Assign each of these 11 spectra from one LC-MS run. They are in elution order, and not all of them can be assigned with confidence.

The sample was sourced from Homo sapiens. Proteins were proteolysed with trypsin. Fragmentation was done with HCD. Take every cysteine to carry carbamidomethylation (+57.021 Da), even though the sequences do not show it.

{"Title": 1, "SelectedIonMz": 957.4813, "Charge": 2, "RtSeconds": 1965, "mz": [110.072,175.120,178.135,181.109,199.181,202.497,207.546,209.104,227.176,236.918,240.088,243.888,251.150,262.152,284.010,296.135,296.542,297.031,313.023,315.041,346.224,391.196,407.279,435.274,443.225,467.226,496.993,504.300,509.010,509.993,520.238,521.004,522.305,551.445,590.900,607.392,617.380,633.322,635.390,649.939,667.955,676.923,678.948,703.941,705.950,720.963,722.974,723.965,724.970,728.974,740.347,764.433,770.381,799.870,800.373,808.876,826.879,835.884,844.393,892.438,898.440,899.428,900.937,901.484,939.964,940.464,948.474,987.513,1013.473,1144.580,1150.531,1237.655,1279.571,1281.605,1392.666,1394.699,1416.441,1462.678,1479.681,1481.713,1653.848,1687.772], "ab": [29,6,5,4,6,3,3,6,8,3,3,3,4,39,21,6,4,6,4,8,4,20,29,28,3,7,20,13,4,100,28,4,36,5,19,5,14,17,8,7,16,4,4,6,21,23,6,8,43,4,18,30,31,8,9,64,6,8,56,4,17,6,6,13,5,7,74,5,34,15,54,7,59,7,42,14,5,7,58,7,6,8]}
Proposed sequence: ILAHSIEHN[+0.9840]QHIEESR, probability 60%; ILAHSIEHNQ[+0.9840]HIEESR, probability 40%
The site of the modification is ambiguous.
Interpreted peaks for the first candidate: 110.072 (imm. H), 175.120 (y1), 181.109 (int AH-CO), 199.181 (a2), 209.104 (int AH), 227.176 (b2), 251.150 (int HI), 262.152 (y2), 296.135 (int AHS), 391.196 (y3), 407.279 (a4), 435.274 (b4), 467.226 (int HSIE), 520.238 (y4), 522.305 (b5), 607.392 (a6), 617.380 (b6-H2O), 633.322 (y5), 635.390 (b6), 740.347 (y12^2+), 764.433 (b7), 770.381 (y6), 799.870 (y13-H2O^2+), 800.373 (y13-H2O^2+ isotope), 808.876 (y13^2+), 835.884 (y14-NH3^2+), 844.393 (y14^2+), 898.440 (y7), 900.937 (y15^2+), 901.484 (b8), 948.474 (precursor-H2O^2+), 1013.473 (y8), 1144.580 (b10), 1150.531 (y9), 1279.571 (y10), 1392.666 (y11), 1479.681 (y12), 1687.772 (y14)

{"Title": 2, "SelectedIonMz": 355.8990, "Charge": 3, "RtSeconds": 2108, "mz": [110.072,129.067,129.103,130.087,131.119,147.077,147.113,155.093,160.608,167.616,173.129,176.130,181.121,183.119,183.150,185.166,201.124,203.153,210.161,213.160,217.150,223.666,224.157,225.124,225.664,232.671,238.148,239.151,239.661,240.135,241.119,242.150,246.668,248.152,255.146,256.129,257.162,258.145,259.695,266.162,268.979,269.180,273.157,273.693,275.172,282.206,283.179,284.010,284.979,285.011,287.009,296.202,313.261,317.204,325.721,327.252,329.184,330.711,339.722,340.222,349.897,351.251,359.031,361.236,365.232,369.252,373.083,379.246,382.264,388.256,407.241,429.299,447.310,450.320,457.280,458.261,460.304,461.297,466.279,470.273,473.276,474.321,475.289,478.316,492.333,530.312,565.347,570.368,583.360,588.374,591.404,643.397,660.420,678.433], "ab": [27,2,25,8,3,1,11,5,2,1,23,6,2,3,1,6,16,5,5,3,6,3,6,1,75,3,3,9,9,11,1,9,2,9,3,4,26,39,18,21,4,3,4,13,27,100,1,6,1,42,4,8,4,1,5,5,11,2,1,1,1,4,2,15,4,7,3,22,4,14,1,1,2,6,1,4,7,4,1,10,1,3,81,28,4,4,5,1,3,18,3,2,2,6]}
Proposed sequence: HKIVISIQK, probability 99%
Backbone bonds with an ion: 7 of 8
Interpreted peaks: 110.072 (imm. H), 129.103 (y1-H2O), 130.087 (y1-NH3), 147.113 (y1), 173.129 (int IS-CO), 181.121 (b3-H2O^2+), 185.166 (int IV-CO), 201.124 (int IS), 213.160 (int IV), 238.148 (y4^2+), 239.661 (b4^2+), 242.150 (int IQ), 248.152 (b2-H2O), 257.162 (y2-H2O), 258.145 (y2-NH3), 266.162 (b2), 275.172 (y2), 296.202 (b5^2+), 329.184 (int SIQ), 330.711 (b6-H2O^2+), 339.722 (b6^2+), 349.897 (precursor-H2O^3+), 351.251 (a3), 361.236 (b3-H2O), 379.246 (b3), 388.256 (y3), 450.320 (a4), 457.280 (y4-H2O), 458.261 (y4-NH3), 460.304 (b4-H2O), 475.289 (y4), 478.316 (b4), 570.368 (y5-H2O), 588.374 (y5), 591.404 (b5), 660.420 (b6-H2O), 678.433 (b6)

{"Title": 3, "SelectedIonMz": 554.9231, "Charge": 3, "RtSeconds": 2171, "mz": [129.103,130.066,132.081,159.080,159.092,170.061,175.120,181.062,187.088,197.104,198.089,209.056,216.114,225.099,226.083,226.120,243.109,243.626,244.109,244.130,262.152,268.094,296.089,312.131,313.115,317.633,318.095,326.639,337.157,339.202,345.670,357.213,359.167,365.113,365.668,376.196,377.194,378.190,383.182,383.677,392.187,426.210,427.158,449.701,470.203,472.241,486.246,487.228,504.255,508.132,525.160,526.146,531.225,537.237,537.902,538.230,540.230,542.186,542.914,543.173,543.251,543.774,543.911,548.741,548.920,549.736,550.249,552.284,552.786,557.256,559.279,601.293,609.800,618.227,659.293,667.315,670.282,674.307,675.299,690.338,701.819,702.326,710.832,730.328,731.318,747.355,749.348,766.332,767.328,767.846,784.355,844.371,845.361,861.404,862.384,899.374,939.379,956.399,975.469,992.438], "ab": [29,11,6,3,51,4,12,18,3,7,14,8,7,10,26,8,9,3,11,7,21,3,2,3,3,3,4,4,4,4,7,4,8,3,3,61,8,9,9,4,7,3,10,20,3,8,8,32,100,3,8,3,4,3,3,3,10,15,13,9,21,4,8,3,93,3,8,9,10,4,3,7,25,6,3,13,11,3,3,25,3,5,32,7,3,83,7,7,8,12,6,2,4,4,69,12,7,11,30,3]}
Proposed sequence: QNSDDKLN[+0.9840]GWQNSR, probability 99%
Backbone bonds with an ion: 13 of 13
Interpreted peaks: 159.092 (imm. W), 175.120 (y1), 216.114 (int GW-CO), 225.099 (b2-H2O), 226.083 (b2-NH3), 243.109 (b2), 243.626 (y4-H2O^2+), 244.109 (int GW), 244.130 (int DK), 262.152 (y2), 312.131 (b3-H2O), 313.115 (b3-NH3), 318.095 (int SDD), 337.157 (y5-NH3^2+), 345.670 (y5^2+), 357.213 (int DKL), 359.167 (y3-NH3), 365.668 (y6-NH3^2+), 376.196 (y3), 392.187 (b7-H2O^2+), 427.158 (b4-H2O), 449.701 (b8-H2O^2+), 472.241 (int DDKL), 486.246 (y4-H2O), 487.228 (y4-NH3), 504.255 (y4), 542.186 (b5-H2O), 543.173 (b5-NH3), 543.774 (y9-NH3^2+), 548.920 (precursor-H2O^3+), 552.284 (y9^2+), 552.786 (y9^2+ isotope), 601.293 (y10-NH3^2+), 609.800 (y10^2+), 667.315 (y11^2+), 670.282 (b6-H2O), 690.338 (y5), 701.819 (y12-H2O^2+), 702.326 (y12-NH3^2+), 710.832 (y12^2+), 730.328 (y6-NH3), 747.355 (y6), 767.846 (y13^2+), 784.355 (b7-NH3), 844.371 (y7-H2O), 845.361 (y7-NH3), 862.384 (y7), 899.374 (b8-NH3), 956.399 (b9-NH3), 975.469 (y8)

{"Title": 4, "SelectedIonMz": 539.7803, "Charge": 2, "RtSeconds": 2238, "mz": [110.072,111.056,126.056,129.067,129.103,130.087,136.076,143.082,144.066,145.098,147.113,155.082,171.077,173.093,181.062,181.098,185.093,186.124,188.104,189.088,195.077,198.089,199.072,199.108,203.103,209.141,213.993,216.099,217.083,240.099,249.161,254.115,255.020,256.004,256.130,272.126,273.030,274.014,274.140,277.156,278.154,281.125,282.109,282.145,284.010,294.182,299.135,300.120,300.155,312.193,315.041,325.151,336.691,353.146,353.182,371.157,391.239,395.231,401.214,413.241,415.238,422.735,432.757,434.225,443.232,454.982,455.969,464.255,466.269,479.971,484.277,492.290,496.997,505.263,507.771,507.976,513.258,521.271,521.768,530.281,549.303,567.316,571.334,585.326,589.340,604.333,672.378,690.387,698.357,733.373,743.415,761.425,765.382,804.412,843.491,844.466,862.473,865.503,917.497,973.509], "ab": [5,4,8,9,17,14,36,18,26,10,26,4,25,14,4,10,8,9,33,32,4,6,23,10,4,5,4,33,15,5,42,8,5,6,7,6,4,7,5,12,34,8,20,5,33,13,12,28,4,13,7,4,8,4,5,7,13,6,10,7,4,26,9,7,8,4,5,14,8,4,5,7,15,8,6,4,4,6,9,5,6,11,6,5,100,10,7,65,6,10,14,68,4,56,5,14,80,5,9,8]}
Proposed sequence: N[+0.9840]TTATPTIMK, probability 90%; NTTATPTIMK with an M+1 precursor, probability 10%
The extra dalton could be deamidation or an isotope peak.
Backbone bonds with an ion: 8 of 9
Interpreted peaks for the first candidate: 129.103 (y1-H2O), 130.087 (y1-NH3), 145.098 (int TA-CO), 147.113 (y1), 155.082 (int TA-H2O), 173.093 (int TA), 181.098 (int TP-H2O), 185.093 (int TT-H2O), 189.088 (a2), 199.072 (b2-H2O), 199.108 (int TP), 203.103 (int TT), 217.083 (b2), 256.130 (int TTA-H2O), 274.140 (int TTA), 278.154 (y2), 282.145 (int TPT-H2O), 294.182 (int PTI-H2O), 300.120 (b3-H2O), 300.155 (int TPT), 312.193 (int PTI), 336.691 (y6-H2O^2+), 371.157 (b4-H2O), 391.239 (y3), 413.241 (int TPTI), 422.735 (y8-H2O^2+), 443.232 (int PTIM), 492.290 (y4), 571.334 (y5-H2O), 589.340 (y5), 672.378 (y6-H2O), 690.387 (y6), 743.415 (y7-H2O), 761.425 (y7), 844.466 (y8-H2O), 862.473 (y8)

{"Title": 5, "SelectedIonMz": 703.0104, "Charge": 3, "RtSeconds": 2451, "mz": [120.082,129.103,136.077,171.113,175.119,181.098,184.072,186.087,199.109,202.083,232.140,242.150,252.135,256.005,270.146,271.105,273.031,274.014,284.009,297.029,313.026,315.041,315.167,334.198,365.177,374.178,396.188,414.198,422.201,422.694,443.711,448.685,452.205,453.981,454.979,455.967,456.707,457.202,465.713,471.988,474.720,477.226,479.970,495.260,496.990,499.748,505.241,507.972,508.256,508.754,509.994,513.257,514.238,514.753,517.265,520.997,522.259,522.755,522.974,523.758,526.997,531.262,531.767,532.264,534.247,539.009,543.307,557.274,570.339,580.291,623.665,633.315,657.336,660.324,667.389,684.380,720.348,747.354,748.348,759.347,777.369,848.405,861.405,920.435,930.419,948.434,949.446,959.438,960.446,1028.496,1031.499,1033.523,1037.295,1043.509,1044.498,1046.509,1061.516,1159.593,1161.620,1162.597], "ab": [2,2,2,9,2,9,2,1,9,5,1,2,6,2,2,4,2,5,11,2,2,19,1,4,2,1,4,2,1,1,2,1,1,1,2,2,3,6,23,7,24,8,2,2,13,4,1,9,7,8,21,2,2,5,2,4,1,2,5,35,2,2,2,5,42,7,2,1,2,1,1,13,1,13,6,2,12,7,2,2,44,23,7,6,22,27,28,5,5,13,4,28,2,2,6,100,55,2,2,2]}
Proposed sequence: NRGFGQSNSLPTAGSVGGGMGR, probability 99%
Backbone bonds with an ion: 15 of 21
Interpreted peaks: 120.082 (imm. F), 171.113 (int PT-CO), 175.119 (y1), 181.098 (int PT-H2O), 184.072 (int SN-H2O), 186.087 (int GQ), 199.109 (int PT), 202.083 (int SN), 232.140 (y2), 252.135 (int PTA-H2O), 270.146 (int PTA), 315.167 (int NSL), 365.177 (b7-H2O^2+), 374.178 (b7^2+), 414.198 (int PTAGS), 422.201 (b8-H2O^2+), 422.694 (b8-NH3^2+), 465.713 (b9-H2O^2+), 474.720 (b9^2+), 477.226 (y5), 514.753 (y12-H2O^2+), 522.259 (b10-H2O^2+), 523.758 (y12^2+), 531.262 (b10^2+), 531.767 (b10^2+ isotope), 532.264 (b5), 534.247 (y6), 633.315 (y7), 660.324 (b6), 720.348 (y8), 747.354 (b7), 777.369 (y9), 848.405 (y10), 861.405 (b8), 920.435 (a9), 930.419 (b9-H2O), 948.434 (b9), 949.446 (y11), 1028.496 (y12-H2O), 1033.523 (a10), 1043.509 (b10-H2O), 1044.498 (b10-NH3), 1046.509 (y12), 1061.516 (b10), 1159.593 (y13)

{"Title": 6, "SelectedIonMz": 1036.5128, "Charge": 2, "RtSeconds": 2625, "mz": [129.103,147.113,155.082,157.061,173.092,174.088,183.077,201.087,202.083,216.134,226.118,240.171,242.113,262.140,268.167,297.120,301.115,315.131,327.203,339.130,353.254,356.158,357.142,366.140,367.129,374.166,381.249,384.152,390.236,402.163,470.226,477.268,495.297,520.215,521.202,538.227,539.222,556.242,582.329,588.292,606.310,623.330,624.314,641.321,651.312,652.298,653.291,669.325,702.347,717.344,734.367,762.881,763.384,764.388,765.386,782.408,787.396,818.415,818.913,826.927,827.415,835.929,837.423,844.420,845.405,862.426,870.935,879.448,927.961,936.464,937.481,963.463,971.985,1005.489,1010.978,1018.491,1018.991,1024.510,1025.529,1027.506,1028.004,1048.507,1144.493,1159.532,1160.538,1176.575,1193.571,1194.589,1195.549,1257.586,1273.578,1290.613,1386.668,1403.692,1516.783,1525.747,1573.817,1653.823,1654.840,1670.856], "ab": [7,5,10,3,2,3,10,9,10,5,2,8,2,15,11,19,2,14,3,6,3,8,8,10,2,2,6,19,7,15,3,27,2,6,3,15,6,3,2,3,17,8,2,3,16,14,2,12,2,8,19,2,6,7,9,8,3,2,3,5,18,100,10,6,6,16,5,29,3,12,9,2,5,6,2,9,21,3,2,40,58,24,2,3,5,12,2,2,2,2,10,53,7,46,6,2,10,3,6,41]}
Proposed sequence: EANSPGIINQWQQESKDK, probability 99%
Backbone bonds with an ion: 17 of 17
Interpreted peaks: 129.103 (y1-H2O), 147.113 (y1), 155.082 (int PG), 173.092 (a2), 174.088 (int NS-CO), 183.077 (b2-H2O), 201.087 (b2), 202.083 (int NS), 216.134 (int SK), 242.113 (int SPG), 262.140 (y2), 268.167 (int PGI), 297.120 (b3-H2O), 315.131 (b3), 356.158 (int NSPG), 374.166 (a4), 381.249 (int PGII), 384.152 (b4-H2O), 390.236 (y3), 402.163 (b4), 477.268 (y4), 495.297 (int PGIIN), 538.227 (b6-H2O), 556.242 (b6), 588.292 (y5-H2O), 606.310 (y5), 651.312 (b7-H2O), 652.298 (b7-NH3), 669.325 (b7), 702.347 (y11^2+), 717.344 (y6-NH3), 734.367 (y6), 764.388 (b8-H2O), 765.386 (b8-NH3), 782.408 (b8), 787.396 (y13^2+), 826.927 (y14-H2O^2+), 827.415 (y14-NH3^2+), 835.929 (y14^2+), 844.420 (y7-H2O), 845.405 (y7-NH3), 862.426 (y7), 870.935 (y15-NH3^2+), 879.448 (y15^2+), 927.961 (y16-NH3^2+), 936.464 (y16^2+), 963.463 (b17^2+), 971.985 (y17^2+), 1024.510 (b10), 1027.506 (precursor-H2O^2+), 1028.004 (precursor-NH3^2+), 1048.507 (y8), 1159.532 (y9-NH3), 1176.575 (y9), 1193.571 (b11-NH3), 1273.578 (y10-NH3), 1290.613 (y10), 1386.668 (y11-NH3), 1403.692 (y11), 1516.783 (y12), 1573.817 (y13), 1653.823 (y14-NH3), 1670.856 (y14)

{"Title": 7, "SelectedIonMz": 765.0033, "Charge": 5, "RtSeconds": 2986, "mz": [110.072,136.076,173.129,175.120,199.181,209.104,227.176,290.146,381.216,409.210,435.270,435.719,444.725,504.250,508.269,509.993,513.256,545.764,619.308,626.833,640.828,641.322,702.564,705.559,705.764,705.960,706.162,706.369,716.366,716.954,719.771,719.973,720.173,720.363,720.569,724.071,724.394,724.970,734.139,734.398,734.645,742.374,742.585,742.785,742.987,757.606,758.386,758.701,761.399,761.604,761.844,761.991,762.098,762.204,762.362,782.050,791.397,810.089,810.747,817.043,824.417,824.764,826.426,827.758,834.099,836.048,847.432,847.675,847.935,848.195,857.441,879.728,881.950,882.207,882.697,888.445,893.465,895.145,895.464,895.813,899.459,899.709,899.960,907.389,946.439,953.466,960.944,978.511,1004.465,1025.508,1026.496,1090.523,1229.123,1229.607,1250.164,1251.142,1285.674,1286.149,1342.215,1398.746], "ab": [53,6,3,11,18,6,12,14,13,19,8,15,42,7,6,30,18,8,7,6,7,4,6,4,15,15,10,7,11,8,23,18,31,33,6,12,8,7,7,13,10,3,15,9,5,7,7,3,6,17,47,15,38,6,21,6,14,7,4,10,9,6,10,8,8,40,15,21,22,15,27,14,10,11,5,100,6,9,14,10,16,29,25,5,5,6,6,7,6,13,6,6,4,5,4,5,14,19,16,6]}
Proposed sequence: ILAHSIEHNQHIEESRQLLSYALIHPATSLEDR, probability 99%
Backbone bonds with an ion: 18 of 32
Interpreted peaks: 110.072 (imm. H), 136.076 (imm. Y), 175.120 (y1), 199.181 (a2), 227.176 (b2), 290.146 (y2), 435.270 (b4), 435.719 (y8-H2O^2+), 444.725 (y8^2+), 504.250 (y9-H2O^2+), 508.269 (b9^2+), 513.256 (y9^2+), 619.308 (y5), 640.828 (b11^2+), 705.559 (y30^5+), 719.771 (y31^5+), 719.973 (y31^5+ isotope), 720.173 (y31^5+ 2nd isotope), 720.363 (y6), 724.071 (y19^3+), 761.399 (precursor-H2O^5+), 761.604 (precursor-NH3^5+), 791.397 (y7), 810.089 (y21^3+), 826.426 (b14^2+), 857.441 (b22^3+), 888.445 (y8), 893.465 (y23^3+), 895.145 (b23^3+), 978.511 (b25^3+), 1025.508 (y9), 1250.164 (b21^2+), 1285.674 (b22^2+), 1342.215 (b23^2+), 1398.746 (b24^2+)

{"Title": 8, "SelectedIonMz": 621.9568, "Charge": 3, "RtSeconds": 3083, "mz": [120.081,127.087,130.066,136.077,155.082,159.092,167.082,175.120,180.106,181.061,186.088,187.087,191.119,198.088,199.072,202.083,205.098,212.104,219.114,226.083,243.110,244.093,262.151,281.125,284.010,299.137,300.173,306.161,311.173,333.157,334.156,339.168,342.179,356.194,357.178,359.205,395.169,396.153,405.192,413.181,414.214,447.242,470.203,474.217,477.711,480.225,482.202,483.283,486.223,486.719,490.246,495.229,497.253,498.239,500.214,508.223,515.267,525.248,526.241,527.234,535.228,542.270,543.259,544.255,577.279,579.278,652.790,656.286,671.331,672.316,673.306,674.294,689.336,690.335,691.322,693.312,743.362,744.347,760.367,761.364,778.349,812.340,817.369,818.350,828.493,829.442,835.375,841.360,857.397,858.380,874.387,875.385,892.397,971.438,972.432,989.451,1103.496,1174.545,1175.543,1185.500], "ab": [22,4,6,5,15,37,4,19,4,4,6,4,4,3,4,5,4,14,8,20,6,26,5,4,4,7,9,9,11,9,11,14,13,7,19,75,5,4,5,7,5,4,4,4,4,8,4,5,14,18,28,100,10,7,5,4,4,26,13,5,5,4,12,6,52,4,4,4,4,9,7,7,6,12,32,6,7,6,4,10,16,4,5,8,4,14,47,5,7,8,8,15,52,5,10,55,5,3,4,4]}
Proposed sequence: QN[+0.9840]LWFANPGGSNSMPSR, probability 50%; Q[+0.9840]NLWFANPGGSNSMPSR, probability 50%
The site of the modification is ambiguous.
Interpreted peaks for the first candidate: 120.081 (imm. F), 127.087 (int PG-CO), 155.082 (int PG), 159.092 (imm. W), 175.120 (y1), 180.106 (y3^2+), 186.088 (int AN), 191.119 (int FA-CO), 202.083 (int SN), 212.104 (int NP), 219.114 (int FA), 226.083 (b2-H2O), 244.093 (b2), 262.151 (y2), 299.137 (int PGGS), 300.173 (int LW), 306.161 (int WF-CO), 333.157 (int FAN), 334.156 (int WF), 339.168 (b3-H2O), 342.179 (y3-NH3), 357.178 (b3), 359.205 (y3), 405.192 (int WFA), 413.181 (int PGGSN), 447.242 (int LWF), 486.223 (y10-H2O^2+), 486.719 (y10-NH3^2+), 490.246 (y4), 495.229 (y10^2+), 500.214 (int PGGSNS), 515.267 (a4), 525.248 (b4-H2O), 543.259 (b4), 577.279 (y5), 652.790 (y13-NH3^2+), 672.316 (b5-H2O), 673.306 (b5-NH3), 674.294 (y6-NH3), 691.322 (y6), 761.364 (b6), 778.349 (y7), 817.369 (y8-H2O), 818.350 (y8-NH3), 835.375 (y8), 857.397 (b7-H2O), 858.380 (b7-NH3), 874.387 (y9-H2O), 892.397 (y9), 971.438 (y10-H2O), 972.432 (y10-NH3), 989.451 (y10), 1103.496 (y11)

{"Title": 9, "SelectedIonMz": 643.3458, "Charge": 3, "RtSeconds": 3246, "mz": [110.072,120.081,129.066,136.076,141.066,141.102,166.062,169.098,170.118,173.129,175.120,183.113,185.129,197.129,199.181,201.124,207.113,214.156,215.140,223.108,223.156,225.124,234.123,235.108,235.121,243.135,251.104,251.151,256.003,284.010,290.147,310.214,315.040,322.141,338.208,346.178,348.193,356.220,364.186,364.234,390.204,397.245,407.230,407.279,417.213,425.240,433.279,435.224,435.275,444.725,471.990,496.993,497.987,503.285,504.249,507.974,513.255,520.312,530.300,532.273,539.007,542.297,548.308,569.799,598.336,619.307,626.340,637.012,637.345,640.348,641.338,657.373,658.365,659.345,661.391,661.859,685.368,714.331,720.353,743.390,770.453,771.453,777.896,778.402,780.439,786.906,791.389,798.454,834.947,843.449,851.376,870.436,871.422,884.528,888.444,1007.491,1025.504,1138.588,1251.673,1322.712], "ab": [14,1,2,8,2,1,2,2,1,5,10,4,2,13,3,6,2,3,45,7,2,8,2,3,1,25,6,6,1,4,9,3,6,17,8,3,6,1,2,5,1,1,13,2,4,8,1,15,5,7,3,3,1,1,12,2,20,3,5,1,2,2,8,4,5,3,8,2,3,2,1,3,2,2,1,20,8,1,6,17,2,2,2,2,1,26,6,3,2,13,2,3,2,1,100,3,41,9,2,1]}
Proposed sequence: Q[+0.9840]LLSYALIHPATSLEDR, probability 99%
Backbone bonds with an ion: 14 of 16
Interpreted peaks: 110.072 (imm. H), 136.076 (imm. Y), 141.102 (int PA-CO), 169.098 (int PA), 173.129 (int LS-CO), 175.120 (y1), 183.113 (int LS-H2O), 185.129 (int AL), 201.124 (int LS), 207.113 (int YA-CO), 215.140 (a2), 223.108 (int SY-CO), 223.156 (int IH-CO), 225.124 (b2-H2O), 235.108 (int YA), 235.121 (int HP), 243.135 (b2), 251.104 (int SY), 251.151 (int IH), 290.147 (y2), 322.141 (int SYA), 338.208 (b3-H2O), 346.178 (int LSY-H2O), 348.193 (int YAL), 356.220 (b3), 364.186 (int LSY), 364.234 (int LIH), 425.240 (b4-H2O), 435.224 (int LSYA), 435.275 (int ALIH), 444.725 (y8^2+), 504.249 (y9-H2O^2+), 513.255 (y9^2+), 532.273 (y4), 569.799 (y10^2+), 619.307 (y5), 626.340 (y11^2+), 637.345 (precursor-H2O^3+), 659.345 (b6-H2O), 661.859 (y12^2+), 720.353 (y6), 743.390 (y13^2+), 777.896 (y14-H2O^2+), 778.402 (y14-H2O^2+ isotope), 786.906 (y14^2+), 791.389 (y7), 843.449 (y15^2+), 870.436 (y8-H2O), 871.422 (y8-NH3), 888.444 (y8), 1007.491 (y9-H2O), 1025.504 (y9), 1138.588 (y10), 1251.673 (y11), 1322.712 (y12)

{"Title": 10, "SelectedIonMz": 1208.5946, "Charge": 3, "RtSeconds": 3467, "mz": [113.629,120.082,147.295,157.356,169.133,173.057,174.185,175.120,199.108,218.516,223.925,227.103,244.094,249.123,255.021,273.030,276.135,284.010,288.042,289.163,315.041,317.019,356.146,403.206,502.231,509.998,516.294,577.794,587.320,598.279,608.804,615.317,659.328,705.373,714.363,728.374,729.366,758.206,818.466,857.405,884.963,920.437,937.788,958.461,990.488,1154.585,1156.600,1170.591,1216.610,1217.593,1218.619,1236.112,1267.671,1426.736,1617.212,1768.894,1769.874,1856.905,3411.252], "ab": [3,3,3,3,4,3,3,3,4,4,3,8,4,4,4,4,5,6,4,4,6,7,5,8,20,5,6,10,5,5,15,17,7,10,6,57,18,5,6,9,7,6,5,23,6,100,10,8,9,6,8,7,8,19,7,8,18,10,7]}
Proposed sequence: SLPVHTSPQNMLM[+15.9949]FQQPEFQLPVTEPDINNR, probability 70%; SLPVHTSPQNM[+15.9949]LMFQQPEFQLPVTEPDINNR, probability 20%
The site of the modification is ambiguous.
Interpreted peaks for the first candidate: 120.082 (imm. F), 175.120 (y1), 199.108 (int PE-CO), 227.103 (int PE), 276.135 (int FQ), 289.163 (y2), 403.206 (y3), 502.231 (int QPEF), 516.294 (y4), 577.794 (y10^2+), 615.317 (int PEFQL), 728.374 (y6), 857.405 (y7), 884.963 (y15^2+), 958.461 (y8), 1154.585 (y10), 1216.610 (y20^2+), 1267.671 (y11), 1768.894 (y15)

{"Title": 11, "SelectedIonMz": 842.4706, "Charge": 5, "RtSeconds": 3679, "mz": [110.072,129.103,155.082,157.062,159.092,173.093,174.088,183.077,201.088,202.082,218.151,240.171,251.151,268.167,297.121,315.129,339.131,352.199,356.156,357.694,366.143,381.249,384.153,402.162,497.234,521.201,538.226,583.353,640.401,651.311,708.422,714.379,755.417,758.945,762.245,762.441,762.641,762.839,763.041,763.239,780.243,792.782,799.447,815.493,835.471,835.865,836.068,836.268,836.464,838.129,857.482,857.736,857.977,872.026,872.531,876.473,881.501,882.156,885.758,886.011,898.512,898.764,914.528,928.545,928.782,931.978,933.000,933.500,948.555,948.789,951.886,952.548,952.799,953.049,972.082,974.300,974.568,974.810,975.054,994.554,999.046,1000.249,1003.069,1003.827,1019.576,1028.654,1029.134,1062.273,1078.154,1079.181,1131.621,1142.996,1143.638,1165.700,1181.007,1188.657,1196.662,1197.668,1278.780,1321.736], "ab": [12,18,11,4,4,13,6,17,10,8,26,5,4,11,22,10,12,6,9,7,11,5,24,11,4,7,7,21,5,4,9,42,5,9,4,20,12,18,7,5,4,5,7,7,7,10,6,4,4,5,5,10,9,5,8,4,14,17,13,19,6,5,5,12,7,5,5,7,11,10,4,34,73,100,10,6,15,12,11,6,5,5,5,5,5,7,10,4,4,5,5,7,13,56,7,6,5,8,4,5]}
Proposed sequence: EANSPGIINQWQQESKDKVISLLLTHLPLLKPGNLDAK, probability 90%
Backbone bonds with an ion: 16 of 37
Interpreted peaks: 110.072 (imm. H), 129.103 (y1-H2O), 159.092 (imm. W), 173.093 (a2), 183.077 (b2-H2O), 201.088 (b2), 218.151 (y2), 268.167 (int PGI), 297.121 (b3-H2O), 315.129 (b3), 352.199 (int LTH), 356.156 (int NSPG), 357.694 (y7^2+), 381.249 (int PGII), 384.153 (b4-H2O), 402.162 (b4), 497.234 (int PGNLD), 538.226 (b6-H2O), 583.353 (y11^2+), 651.311 (b7-H2O), 708.422 (y13^2+), 714.379 (y7), 758.945 (y14^2+), 815.493 (y15^2+), 872.026 (y16^2+), 872.531 (y16^2+ isotope), 972.082 (y18^2+), 1000.249 (y27^3+), 1062.273 (y28^3+), 1078.154 (y20^2+), 1142.996 (y30^3+), 1165.700 (y11), 1278.780 (y12)